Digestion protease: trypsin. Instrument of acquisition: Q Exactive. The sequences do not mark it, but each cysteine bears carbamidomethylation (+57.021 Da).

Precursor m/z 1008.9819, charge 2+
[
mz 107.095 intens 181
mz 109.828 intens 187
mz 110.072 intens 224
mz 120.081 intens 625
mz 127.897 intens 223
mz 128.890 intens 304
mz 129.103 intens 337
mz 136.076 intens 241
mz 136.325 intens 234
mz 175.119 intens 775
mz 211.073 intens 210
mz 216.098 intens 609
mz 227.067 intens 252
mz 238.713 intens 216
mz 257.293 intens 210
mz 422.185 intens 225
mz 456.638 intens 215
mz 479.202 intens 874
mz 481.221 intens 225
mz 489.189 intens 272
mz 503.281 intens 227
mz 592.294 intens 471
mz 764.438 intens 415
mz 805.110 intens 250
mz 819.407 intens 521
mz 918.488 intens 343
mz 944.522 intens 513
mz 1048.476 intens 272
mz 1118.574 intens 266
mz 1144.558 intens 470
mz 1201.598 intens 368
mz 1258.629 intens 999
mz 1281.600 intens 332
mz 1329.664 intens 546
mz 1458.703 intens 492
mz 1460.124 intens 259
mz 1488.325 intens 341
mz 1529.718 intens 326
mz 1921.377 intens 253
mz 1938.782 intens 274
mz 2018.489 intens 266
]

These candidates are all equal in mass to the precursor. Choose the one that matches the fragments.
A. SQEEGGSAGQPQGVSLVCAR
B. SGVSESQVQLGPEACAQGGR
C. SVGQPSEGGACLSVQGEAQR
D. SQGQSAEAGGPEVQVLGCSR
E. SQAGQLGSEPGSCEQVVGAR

Answer: D, SQGQSAEAGGPEVQVLGCSR. b and y ions matched in the spectrum: 2 for A, 2 for B, 1 for C, 13 for D and 2 for E.

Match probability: 0.90
Explained peaks: 175.12 y1+, 216.10 b2+, 422.19 y3+, 479.20 y4+, 592.29 y5+, 819.41 y7+, 918.49 y8+, 1144.56 y10+, 1201.60 y11+, 1258.63 y12+, 1329.66 y13+, 1458.70 y14+, 1529.72 y15+